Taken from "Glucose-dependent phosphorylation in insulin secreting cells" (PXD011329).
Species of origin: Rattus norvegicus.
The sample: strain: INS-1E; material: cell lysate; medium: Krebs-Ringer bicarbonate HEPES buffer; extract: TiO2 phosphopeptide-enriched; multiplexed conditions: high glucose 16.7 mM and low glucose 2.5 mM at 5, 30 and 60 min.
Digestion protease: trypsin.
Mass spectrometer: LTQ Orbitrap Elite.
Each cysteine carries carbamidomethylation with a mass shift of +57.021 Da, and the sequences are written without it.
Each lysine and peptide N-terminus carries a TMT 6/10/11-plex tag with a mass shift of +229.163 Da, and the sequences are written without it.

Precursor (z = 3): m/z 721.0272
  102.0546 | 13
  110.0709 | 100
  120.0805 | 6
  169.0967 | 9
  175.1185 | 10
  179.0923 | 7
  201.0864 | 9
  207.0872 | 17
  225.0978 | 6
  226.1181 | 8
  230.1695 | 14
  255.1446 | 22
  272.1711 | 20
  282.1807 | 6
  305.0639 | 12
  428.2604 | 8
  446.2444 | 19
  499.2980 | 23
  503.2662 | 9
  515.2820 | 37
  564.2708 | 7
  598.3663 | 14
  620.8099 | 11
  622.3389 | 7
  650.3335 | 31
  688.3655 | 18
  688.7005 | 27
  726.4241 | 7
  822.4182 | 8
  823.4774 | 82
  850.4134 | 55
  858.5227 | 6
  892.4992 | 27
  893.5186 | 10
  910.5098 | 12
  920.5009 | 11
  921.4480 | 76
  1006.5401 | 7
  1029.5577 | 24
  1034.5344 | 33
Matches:
  TDGFAEAIHS[+79.9663]PQVAGVPR (99%)
Bonds covered: 13 of 17; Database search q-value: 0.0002; From protein: Nucleoprotein TPR (Tpr, F1MA98); Residues: 2143-2160; Taxon: Rattus norvegicus; Order not fixed by the main ion series: T1-D2, A5-E6, H9-S10, G15-V16
Annotation:
  102.0546 | 13 [imm E]
  110.0709 | 100 [imm H]
  120.0805 | 6 [imm F]
  169.0967 | 9 [?]
  175.1185 | 10 [y1]
  179.0923 | 7 [?]
  201.0864 | 9 [int AE]
  207.0872 | 17 [?]
  225.0978 | 6 [?]
  226.1181 | 8 [int PQ]
  230.1695 | 14 [cleaved tag]
  255.1446 | 22 [y2-NH3]
  272.1711 | 20 [y2]
  282.1807 | 6 [?]
  305.0639 | 12 [int HS[+79.9663]]
  428.2604 | 8 [y4]
  446.2444 | 19 [b2]
  499.2980 | 23 [y5]
  503.2662 | 9 [b3]
  515.2820 | 37 [y10-H3PO4++]
  564.2708 | 7 [y10++]
  598.3663 | 14 [y6]
  620.8099 | 11 [y11++]
  622.3389 | 7 [a4]
  650.3335 | 31 [b4]
  688.3655 | 18 [p-H3PO4+++]
  688.7005 | 27 [p-H3PO4+++ isotope]
  726.4241 | 7 [y7]
  822.4182 | 8 [a6]
  823.4774 | 82 [y8]
  850.4134 | 55 [b6]
  858.5227 | 6 [?]
  892.4992 | 27 [y9-H3PO4]
  893.5186 | 10 [?]
  910.5098 | 12 [?]
  920.5009 | 11 [?]
  921.4480 | 76 [b7]
  1006.5401 | 7 [a8]
  1029.5577 | 24 [y10-H3PO4]
  1034.5344 | 33 [b8]